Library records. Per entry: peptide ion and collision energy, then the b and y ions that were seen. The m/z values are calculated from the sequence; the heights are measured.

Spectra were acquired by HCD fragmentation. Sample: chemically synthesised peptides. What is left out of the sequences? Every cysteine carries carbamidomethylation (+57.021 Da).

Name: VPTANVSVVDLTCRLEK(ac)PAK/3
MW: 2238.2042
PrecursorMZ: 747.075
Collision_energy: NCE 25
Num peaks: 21
147.113 3 y1+
197.128 18 b2+
298.176 3 b3+
315.203 12 y3+
369.213 6 b4+
483.256 12 b5+
582.325 9 b6+
629.353 21 y10++
686.866 3 y11++
736.401 18 y12++
785.935 12 y13++
813.438 3 b15++
829.451 76 y14++
877.959 12 b16++
878.985 32 y15++
936.006 44 y16++
963.012 18 b17++
971.525 47 y17++
1022.049 100 y18++
1047.057 3 b19++
1070.575 32 y19++

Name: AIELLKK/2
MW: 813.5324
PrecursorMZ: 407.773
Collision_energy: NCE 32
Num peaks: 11
147.113 16 y1+
185.128 41 b2+
275.208 40 y2+
314.171 12 b3+
315.713 1 y5++
372.255 12 y6++
388.292 21 y3+
427.255 4 b4+
501.376 30 y4+
630.419 100 y5+
743.503 8 y6+

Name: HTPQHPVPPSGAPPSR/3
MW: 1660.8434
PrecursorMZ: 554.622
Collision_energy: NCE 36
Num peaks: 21
175.119 4 y1+
228.632 2 y4++
239.114 18 b2+
301.146 16 b5++
349.672 5 b6++
359.204 2 y3+
384.704 39 y8++
399.206 5 b7++
433.230 100 y9++
456.257 23 y4+
464.225 11 b4+
527.294 2 y5+
584.315 14 y6+
601.284 21 b5+
671.347 31 y7+
698.337 2 b6+
768.400 42 y8+
797.405 9 b7+
865.453 47 y9+
964.521 1 y10+
1061.574 7 y11+

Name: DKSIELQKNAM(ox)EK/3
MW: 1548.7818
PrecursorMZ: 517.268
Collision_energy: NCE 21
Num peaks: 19
147.113 2 y1+
244.129 17 b2+
304.639 1 y5++
331.161 3 b3+
368.687 3 y6++
432.716 1 y7++
444.245 1 b4+
489.258 15 y8++
494.228 2 y4+
528.788 1 b9++
553.779 4 y9++
573.288 6 b5+
608.271 7 y5+
610.321 10 y10++
653.837 100 y11++
686.372 2 b6+
702.345 3 b12++
736.366 3 y6+
814.430 2 b7+